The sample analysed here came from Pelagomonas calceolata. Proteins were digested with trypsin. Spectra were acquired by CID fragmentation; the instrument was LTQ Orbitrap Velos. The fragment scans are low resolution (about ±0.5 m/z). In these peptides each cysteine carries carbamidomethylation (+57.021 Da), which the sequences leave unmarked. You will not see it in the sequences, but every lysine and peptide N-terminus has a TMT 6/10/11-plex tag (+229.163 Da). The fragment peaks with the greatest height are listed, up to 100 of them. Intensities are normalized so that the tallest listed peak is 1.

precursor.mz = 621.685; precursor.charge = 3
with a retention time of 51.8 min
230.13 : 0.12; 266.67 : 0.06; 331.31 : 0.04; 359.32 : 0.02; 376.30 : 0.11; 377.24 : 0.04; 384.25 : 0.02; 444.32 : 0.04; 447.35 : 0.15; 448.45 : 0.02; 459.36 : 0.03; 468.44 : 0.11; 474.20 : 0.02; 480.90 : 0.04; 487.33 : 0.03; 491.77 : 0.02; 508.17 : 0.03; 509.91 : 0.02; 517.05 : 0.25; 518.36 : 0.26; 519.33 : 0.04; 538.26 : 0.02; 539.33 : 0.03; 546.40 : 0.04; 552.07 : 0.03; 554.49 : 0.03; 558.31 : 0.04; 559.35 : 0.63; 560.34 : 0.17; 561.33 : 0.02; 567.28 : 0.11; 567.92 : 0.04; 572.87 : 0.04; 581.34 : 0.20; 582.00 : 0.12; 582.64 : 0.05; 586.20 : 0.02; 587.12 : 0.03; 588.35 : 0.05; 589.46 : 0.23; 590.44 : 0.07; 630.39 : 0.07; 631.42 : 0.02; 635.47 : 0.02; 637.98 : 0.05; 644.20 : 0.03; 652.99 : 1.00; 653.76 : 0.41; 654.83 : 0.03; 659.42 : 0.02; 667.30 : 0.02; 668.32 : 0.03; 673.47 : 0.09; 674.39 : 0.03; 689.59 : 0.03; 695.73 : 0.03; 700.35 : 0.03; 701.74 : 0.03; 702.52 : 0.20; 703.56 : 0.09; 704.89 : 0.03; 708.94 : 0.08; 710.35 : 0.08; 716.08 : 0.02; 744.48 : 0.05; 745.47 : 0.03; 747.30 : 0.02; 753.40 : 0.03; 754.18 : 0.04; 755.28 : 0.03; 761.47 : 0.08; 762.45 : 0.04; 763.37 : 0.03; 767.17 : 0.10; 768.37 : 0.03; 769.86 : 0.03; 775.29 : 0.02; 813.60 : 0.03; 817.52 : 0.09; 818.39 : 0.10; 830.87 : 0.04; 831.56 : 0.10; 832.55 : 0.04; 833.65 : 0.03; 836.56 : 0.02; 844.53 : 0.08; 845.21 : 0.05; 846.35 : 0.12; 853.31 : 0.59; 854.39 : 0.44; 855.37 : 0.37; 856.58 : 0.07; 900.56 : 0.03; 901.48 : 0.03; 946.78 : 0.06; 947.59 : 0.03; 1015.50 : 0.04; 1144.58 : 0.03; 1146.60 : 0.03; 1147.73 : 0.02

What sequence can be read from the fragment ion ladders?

For the precursor at m/z 621.685 in charge state 3+, the neutral mass is 1862.033 Da.

Series: y; read from: C-terminus; start: water plus a proton (19.018):
y1 376.30: +357.28 = K(+229.16)
y2 447.35: +71.05 = A
y3 518.36: +71.01 = A
y4 589.46: +71.10 = A
y5 702.52: +113.06 = L/I
y6 831.56: +129.04 = E
MH+ - last y ion: 1031.48 = a gap (residues unknown)

The b series is read from the N-terminus and starts from a proton (1.007):
b1 331.31: +330.30 = T with the terminal +229.16
b2 444.32: +113.01 = L/I
b3 559.35: +115.03 = D
b4 630.39: +71.04 = A
b5 761.47: +131.08 = M

Across the two ladders, b 761.47 to the complement of y 831.56: 271.02 = a gap that could be D + R

These steps get as far as TLDAM<gap 271.02>ELAAAK, leaving the gaps open. Each L may be isoleucine.

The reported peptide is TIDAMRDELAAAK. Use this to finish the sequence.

- RD: calculated 271.128, observed 271.02
Total: 1862.034 Da calculated, 1862.033 Da from the precursor.

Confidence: 0.99
What each peak is: 331.31: b1, 359.32: y1-NH3, 376.30: y1, 377.24: y1+i, 444.32: b2, 447.35: y2, 448.45: y2+i, 517.05: b7²⁺, 518.36: y3, 519.33: y3+i, 559.35: b3, 560.34: b3+i, 581.34: b8²⁺, 589.46: y4, 590.44: y4+i, 630.39: b4, 631.42: b4+i, 652.99: y10²⁺, 673.47: b10²⁺, 702.52: y5, 703.56: y5+i, 708.94: b11²⁺, 710.35: y11²⁺, 761.47: b5, 762.45: b5+i, 767.17: y12²⁺, 831.56: y6, 832.55: y6+i